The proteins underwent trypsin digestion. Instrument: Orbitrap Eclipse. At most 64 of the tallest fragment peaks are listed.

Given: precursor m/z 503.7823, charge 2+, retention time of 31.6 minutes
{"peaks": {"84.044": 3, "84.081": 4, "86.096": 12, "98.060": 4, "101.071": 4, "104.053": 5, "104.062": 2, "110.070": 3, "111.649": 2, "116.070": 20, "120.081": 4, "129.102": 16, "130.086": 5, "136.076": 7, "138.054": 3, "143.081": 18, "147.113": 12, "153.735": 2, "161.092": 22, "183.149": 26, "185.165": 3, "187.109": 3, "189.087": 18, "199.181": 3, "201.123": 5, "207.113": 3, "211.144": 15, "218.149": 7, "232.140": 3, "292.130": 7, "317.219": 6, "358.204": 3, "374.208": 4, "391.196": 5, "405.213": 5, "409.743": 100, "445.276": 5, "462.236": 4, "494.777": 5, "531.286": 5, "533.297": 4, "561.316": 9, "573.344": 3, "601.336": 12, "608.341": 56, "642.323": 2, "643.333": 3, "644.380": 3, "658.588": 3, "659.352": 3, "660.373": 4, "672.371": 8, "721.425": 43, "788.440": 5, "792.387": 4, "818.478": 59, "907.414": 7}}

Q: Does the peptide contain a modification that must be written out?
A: The answer is no.

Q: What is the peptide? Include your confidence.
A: {"STPLYQVAK": 0.99}

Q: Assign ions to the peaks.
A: 84.044 = imm(Q-NH3) | 84.081 = imm(K-NH3) | 86.096 = imm(L/I) | 101.071 = imm(Q) | 129.102 = y1-H2O | 130.086 = y1-NH3 | 136.076 = imm(Y) | 147.113 = y1 | 161.092 = a2 | 183.149 = int(PL-CO) | 189.087 = b2 | 201.123 = y2-NH3 | 211.144 = int(PL) | 218.149 = y2 | 292.130 = int(YQ) | 317.219 = y3 | 374.208 = int(PLY) | 391.196 = int(YQV) | 405.213 = int(LYQ) | 409.743 = y7 2+ | 445.276 = y4 | 462.236 = int(YQVA) | 494.777 = precursor-H2O 2+ | 601.336 = int(PLYQV) | 608.341 = y5 | 672.371 = int(PLYQVA) | 721.425 = y6 | 818.478 = y7